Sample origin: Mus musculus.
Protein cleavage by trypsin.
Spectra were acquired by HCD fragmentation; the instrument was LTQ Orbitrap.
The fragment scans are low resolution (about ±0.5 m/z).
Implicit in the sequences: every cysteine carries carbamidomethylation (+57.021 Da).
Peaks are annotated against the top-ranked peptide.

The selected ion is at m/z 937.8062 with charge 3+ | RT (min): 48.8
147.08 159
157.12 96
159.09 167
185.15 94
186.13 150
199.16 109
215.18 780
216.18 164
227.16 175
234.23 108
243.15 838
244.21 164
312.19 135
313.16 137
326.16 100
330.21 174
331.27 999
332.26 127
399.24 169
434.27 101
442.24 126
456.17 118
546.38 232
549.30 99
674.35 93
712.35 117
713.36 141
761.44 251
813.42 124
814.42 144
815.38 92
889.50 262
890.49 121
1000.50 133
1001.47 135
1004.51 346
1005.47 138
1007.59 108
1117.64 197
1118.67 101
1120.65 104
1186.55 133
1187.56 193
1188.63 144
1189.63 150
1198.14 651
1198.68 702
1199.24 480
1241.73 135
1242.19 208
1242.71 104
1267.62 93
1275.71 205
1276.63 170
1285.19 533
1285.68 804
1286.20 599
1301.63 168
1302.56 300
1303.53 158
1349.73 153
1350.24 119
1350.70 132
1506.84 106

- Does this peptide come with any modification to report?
  Modifications to report: none.

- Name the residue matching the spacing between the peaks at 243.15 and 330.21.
  The spacing comes out at 87.06. That corresponds to serine (S), residue mass 87.03.

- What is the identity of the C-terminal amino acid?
  K (lysine).

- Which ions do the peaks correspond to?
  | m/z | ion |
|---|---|
| 147.08 | y1 |
| 215.18 | a2 |
| 234.23 | y2 |
| 243.15 | b2 |
| 312.19 | b3-H2O |
| 330.21 | b3 |
| 331.27 | y3 |
| 399.24 | b4-H2O |
| 546.38 | y5 |
| 674.35 | y6 |
| 712.35 | b13(2+) |
| 761.44 | y7 |
| 889.50 | y8 |
| 890.49 | y8 M+1 |
| 1000.50 | b9 |
| 1004.51 | y9 |
| 1005.47 | y9 M+1 |
| 1117.64 | y10 |
| 1118.67 | y10 M+1 |
| 1188.63 | y11 |
| 1198.14 | y22(2+) |
| 1275.71 | y12 |
| 1276.63 | y12 M+1 |
| 1285.19 | y24(2+) |
| 1349.73 | y25(2+) |

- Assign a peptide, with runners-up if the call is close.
  IESSPEVEERPAVLSALDQSQSQPSK
P(correct): 99%
Alternatives: none found

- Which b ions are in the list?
  b2, b3, b9 and b13.

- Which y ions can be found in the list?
  y1, y2, y3, y5, y6, y7, y8, y9, y10, y11, y12, y22, y24 and y25.

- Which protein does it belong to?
  Serine/arginine repetitive matrix protein 2 (Srrm2, Q8BTI8), residues 1227 to 1252.

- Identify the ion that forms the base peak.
  It is y3 at m/z 331.27: the last 3 residues (PSK), charge 1+.